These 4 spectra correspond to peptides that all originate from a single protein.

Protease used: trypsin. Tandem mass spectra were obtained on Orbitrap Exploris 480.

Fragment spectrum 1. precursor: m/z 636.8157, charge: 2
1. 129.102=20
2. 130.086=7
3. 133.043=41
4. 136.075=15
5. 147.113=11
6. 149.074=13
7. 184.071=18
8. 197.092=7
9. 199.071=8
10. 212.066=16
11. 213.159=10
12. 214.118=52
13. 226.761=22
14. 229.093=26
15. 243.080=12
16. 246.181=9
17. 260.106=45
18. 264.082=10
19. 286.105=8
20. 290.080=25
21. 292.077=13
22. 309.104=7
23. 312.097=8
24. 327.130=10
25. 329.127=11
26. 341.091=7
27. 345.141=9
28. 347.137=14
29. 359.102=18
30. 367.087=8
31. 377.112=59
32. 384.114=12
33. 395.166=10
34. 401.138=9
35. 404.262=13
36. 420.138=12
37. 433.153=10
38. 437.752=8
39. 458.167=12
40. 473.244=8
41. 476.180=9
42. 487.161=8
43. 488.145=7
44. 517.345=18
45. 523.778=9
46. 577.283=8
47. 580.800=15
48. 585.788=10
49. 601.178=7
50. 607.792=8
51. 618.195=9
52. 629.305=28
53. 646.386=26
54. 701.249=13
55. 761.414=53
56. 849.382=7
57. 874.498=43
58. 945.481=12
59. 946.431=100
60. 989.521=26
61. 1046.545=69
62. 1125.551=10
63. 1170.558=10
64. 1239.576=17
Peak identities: 147.113 (y1); 246.181 (y2); 849.382 (y7); 946.431 (y8); 214.118 (b2); 129.102 (y1-H2O); 130.086 (y1-NH3); 197.092 (b2-NH3); 133.043 (Imm-C(cam))
Peptide: VNIPC[+57.0215]AQEDVK
Reliability: firm

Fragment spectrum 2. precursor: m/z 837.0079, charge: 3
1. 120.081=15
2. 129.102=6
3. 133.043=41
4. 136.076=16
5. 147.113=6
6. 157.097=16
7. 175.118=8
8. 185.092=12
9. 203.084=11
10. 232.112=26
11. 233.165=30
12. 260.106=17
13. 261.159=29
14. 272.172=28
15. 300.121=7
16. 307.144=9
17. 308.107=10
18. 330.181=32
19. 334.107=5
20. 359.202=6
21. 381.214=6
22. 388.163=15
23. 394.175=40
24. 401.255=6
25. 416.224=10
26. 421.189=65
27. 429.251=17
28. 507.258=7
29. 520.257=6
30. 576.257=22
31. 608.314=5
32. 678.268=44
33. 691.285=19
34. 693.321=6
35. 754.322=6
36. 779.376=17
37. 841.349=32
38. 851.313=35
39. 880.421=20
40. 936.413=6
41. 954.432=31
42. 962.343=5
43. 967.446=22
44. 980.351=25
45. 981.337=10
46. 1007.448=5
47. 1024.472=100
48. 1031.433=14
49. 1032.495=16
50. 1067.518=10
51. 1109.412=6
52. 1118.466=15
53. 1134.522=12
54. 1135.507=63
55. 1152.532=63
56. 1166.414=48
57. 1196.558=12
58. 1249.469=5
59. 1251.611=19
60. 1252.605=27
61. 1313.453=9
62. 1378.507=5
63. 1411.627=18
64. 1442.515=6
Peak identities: 175.118 (y1); 272.172 (y2); 359.202 (y3); 416.224 (y4); 576.257 (y5); 691.285 (y6); 851.313 (y7); 980.351 (y8); 1109.412 (y9); 1166.414 (y10); 1313.453 (y11); 1442.515 (y12); 185.092 (b2); 381.214 (b4); 841.349 (b8); 954.432 (b9); 1067.518 (b10); 1196.558 (b11); 962.343 (y8-H2O); 1378.507 (y12-CH4SO); 936.413 (b9-H2O); 157.097 (a2); 334.107 (EM[+15.9949]G internal); 133.043 (Imm-C(cam))
Peptide: SPPVC[+57.0215]GNELLEM[+15.9949]GEEC[+57.0215]DC[+57.0215]GSPR
Reliability: firm

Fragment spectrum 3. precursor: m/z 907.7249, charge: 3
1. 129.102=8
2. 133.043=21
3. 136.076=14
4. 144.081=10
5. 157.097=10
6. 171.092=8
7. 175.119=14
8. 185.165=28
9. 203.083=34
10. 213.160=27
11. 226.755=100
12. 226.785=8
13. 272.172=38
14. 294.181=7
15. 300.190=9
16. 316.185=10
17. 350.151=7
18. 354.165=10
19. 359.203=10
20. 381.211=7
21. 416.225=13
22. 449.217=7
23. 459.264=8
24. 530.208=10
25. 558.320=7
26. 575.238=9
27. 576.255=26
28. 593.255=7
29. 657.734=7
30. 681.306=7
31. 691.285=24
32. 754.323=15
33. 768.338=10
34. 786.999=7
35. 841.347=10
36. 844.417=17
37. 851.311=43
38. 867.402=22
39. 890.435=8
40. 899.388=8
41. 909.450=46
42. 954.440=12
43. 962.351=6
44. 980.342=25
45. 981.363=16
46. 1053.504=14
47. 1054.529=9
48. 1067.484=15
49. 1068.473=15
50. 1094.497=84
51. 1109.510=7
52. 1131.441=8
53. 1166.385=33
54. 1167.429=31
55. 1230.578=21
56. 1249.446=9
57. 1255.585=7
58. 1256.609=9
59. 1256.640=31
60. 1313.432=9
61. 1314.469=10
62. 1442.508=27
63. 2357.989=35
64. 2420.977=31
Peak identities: 175.119 (y1); 272.172 (y2); 359.203 (y3); 416.225 (y4); 576.255 (y5); 691.285 (y6); 851.311 (y7); 980.342 (y8); 1313.432 (y11); 1442.508 (y12); 213.160 (b2); 300.190 (b3); 1053.504 (b10); 962.351 (y8-H2O); 2357.989 (y21-CH4SO); 185.165 (a2); 294.181 (PPV internal); 381.211 (VSPP internal); 133.043 (Imm-C(cam))
Peptide: IVSPPVC[+57.0215]GNELLEM[+15.9949]GEEC[+57.0215]DC[+57.0215]GSPR
Reliability: firm

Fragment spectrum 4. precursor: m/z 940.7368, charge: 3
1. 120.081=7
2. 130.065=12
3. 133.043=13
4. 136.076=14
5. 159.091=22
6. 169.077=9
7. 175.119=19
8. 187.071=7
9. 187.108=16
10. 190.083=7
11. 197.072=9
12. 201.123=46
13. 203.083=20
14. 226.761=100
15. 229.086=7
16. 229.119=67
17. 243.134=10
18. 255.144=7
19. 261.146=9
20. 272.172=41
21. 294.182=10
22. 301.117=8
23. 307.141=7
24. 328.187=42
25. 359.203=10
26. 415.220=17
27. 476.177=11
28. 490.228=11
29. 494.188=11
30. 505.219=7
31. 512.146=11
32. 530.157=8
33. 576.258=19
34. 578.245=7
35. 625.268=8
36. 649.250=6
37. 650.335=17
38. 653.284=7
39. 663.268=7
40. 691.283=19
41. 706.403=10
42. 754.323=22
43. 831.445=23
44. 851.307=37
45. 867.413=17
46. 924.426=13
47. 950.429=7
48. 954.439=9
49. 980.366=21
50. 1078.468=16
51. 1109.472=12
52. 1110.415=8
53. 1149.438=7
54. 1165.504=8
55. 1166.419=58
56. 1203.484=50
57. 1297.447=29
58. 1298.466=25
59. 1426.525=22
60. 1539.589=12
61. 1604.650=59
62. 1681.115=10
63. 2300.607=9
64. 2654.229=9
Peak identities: 175.119 (y1); 272.172 (y2); 359.203 (y3); 576.258 (y5); 691.283 (y6); 851.307 (y7); 980.366 (y8); 1166.419 (y10); 1297.447 (y11); 1539.589 (y13); 1203.484 (y21^2+); 229.119 (b2); 328.187 (b3); 415.220 (b4); 255.144 (y2-NH3); 201.123 (a2); 187.071 (GE internal); 187.108 (VS internal); 243.134 (EL internal); 294.182 (PPV internal); 133.043 (Imm-C(cam))
Peptide: DIVSPPVC[+57.0215]GNELLEMGEEC[+57.0215]DC[+57.0215]GSPR
Reliability: firm

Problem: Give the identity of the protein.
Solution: Snake venom metalloproteinase (A0A1L8D5X6, Bothrops atrox).

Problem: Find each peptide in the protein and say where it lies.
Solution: DIVSPPVCGNELLEMGEECDCGSPR (399-423), IVSPPVCGNELLEMGEECDCGSPR (400-423), SPPVCGNELLEMGEECDCGSPR (402-423), VNIPCAQEDVK (546-556).

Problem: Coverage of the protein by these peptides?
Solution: 36 of 604 residues covered (6%).